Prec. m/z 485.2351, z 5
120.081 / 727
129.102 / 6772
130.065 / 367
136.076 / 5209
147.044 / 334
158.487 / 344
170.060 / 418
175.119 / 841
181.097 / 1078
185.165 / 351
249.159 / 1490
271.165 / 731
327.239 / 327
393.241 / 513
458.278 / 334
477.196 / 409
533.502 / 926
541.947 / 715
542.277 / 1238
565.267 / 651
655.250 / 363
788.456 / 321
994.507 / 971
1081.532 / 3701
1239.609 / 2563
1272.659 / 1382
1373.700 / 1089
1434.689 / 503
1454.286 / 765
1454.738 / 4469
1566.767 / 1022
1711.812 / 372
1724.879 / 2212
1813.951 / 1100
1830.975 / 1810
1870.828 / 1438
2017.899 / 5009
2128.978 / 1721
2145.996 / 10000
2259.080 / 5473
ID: YIKFC[+57.0215]QEEDKSTNRPYTSR, probability 90%
Modified residues: carbamidomethylation on C5
Precursor error: +0.3 ppm
Intensity explained: 52%
Organism: Escherichia coli
Neutral mass: 2421.139 Da
Ion assignments: y17 2145.996 | y18 2259.080 | immonium Y 136.076 | y16 2017.899 | y9 1081.532 | y17-17 2128.978 | a2 249.159 | y15 1870.828 | y8 994.507 | y1 175.119 | immonium F 120.081

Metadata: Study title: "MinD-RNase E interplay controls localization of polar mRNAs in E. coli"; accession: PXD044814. Biological source: Escherichia coli. Recorded for this sample: strain: chi1488 (minicell-producing); material: minicells (cell poles); extract: anti-GFP pull-down of MS2-GFP-bound RNA, on-bead tryptic digest. Digestion protease: trypsin. Source instrument: Q Exactive Plus. Where isotope peaks gave a fragment's charge, it was converted to its singly charged m/z.